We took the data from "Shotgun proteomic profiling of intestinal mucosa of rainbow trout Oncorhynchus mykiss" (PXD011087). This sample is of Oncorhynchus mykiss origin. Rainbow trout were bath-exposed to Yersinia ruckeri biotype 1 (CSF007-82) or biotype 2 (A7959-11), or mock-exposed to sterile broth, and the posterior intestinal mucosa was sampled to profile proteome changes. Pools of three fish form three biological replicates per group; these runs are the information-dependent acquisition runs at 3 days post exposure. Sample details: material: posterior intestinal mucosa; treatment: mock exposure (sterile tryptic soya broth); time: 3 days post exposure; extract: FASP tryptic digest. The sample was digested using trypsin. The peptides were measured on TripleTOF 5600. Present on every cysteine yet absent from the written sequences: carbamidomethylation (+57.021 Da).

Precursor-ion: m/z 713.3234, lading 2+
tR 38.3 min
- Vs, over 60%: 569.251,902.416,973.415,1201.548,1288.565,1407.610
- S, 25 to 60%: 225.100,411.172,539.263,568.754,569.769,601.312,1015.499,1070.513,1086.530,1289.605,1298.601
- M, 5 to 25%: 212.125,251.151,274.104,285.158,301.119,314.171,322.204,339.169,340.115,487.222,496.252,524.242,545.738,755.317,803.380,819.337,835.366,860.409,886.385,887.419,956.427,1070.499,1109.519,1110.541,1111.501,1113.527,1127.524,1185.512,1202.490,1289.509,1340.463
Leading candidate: HSDAIFTDNYSR (prob. 0.99)
Modifications: none
Calculated mass: 1424.6321 Da
Precursor error: +0.1 ppm
Share of listed intensity explained: 41%
Bonds covered: 7 of 11
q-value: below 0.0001
Measured neutral mass: 1424.632 Da
Stretches of unproven order: T7-D8, N9-R12
Peak assignments:
| m/z | ion |
|---|---|
| 225.100 | b2 |
| 274.104 | internal SDA |
| 411.172 | b4 |
| 496.252 | a5 |
| 524.242 | b5 |
| 539.263 | y4 |
| 755.317 | y6 |
| 902.416 | y7 |
| 1015.499 | y8 |
| 1086.530 | y9 |
| 1201.548 | y10 |
| 1288.565 | y11 |